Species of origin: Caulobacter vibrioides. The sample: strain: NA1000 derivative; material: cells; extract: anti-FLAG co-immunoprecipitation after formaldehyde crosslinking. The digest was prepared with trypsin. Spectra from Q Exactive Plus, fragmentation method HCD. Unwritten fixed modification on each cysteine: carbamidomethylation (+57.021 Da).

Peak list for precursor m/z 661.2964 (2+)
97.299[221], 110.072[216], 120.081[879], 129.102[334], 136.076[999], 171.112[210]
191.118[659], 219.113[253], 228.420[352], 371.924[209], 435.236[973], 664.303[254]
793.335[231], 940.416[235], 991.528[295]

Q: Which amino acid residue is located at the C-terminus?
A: Arginine, R.

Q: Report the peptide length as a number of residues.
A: It has 10 residues.

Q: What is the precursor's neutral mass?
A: The expression (m/z − 1.00728) × 2 evaluates to 1320.578 Da.

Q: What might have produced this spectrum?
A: AFYFENDPYR (confidence 99%)

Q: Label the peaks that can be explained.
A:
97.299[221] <unknown>, 110.072[216] <unknown>, 120.081[879] <imm. F>, 129.102[334] <unknown>, 136.076[999] <imm. Y>, 171.112[210] <unknown>
191.118[659] <a2>, 219.113[253] <b2>, 228.420[352] <unknown>, 371.924[209] <unknown>, 435.236[973] <y3>, 664.303[254] <y5>
793.335[231] <unknown>, 940.416[235] <y7>, 991.528[295] <unknown>